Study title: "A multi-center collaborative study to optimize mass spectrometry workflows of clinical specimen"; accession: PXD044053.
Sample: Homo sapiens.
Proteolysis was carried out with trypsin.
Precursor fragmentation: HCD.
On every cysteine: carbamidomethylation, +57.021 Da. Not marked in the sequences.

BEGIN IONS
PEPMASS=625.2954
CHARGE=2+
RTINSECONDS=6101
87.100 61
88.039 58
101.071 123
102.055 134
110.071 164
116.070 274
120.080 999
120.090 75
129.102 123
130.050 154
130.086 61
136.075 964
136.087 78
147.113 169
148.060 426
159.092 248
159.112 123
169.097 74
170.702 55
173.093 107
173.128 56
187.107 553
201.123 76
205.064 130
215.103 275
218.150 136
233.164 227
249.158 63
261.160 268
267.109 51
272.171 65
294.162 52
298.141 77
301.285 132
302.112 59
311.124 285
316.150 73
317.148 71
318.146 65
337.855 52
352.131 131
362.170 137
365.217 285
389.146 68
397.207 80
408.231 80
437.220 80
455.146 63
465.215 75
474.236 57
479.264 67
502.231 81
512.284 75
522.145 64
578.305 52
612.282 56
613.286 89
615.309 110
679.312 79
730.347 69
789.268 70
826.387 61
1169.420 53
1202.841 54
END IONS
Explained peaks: {"148.060": "y1 +E", "311.124": "y2 +Y", "215.103": "b2 +DV", "362.170": "b3 +F", "679.312": "b6 +LGM[Oxidation]", "826.387": "b7 +F", "130.050": "y1-18", "615.309": "b6-64", "88.039": "a1", "187.107": "a2", "205.064": "internal GM[Oxidation]", "233.164": "internal FL-28", "261.160": "internal FL", "318.146": "internal LGM[Oxidation]", "352.131": "internal GM[Oxidation]F", "465.215": "internal FLGM[Oxidation]", "102.055": "immonium E", "120.080": "immonium F", "136.075": "immonium Y"}
Putative peptide: DVFLGM[Oxidation]FLYE
Match probability: 99%
Other candidates: none
Theoretical neutral mass: 1248.5737 Da
Precursor error: +2.1 ppm
Intensity explained: 55%
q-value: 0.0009
Peptide ends: one end was not made by the enzyme
Residues the ladder does not order: D1-V2, L4-M6